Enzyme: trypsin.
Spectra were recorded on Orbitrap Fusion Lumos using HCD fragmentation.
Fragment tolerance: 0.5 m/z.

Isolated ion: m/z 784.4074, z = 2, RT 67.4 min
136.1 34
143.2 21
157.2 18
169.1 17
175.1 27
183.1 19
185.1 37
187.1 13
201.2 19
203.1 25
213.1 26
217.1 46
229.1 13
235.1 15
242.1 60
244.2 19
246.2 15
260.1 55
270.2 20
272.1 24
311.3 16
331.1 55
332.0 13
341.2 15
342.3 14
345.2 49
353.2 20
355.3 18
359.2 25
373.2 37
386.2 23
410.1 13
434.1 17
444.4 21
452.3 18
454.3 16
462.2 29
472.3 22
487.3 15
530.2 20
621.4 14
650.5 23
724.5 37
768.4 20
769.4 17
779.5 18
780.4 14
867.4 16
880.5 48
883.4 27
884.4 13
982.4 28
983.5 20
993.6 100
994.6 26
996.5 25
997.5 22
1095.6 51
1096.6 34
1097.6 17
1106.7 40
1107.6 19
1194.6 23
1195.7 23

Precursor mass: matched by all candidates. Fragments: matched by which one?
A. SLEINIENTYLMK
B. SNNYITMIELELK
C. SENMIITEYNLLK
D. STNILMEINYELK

SENMIITEYNLLK (C).

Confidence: near certain
Peak assignments:
136.1: immonium Y
217.1: b2
242.1: y2-H2O
260.1: y2
331.1: b3
355.3: y3-H2O
373.2: y3
462.2: b4
487.3: y4
650.5: y5
779.5: y6
880.5: y7
993.6: y8
994.6: y8 isotope
1106.7: y9
1107.6: y9 isotope
1195.7: b10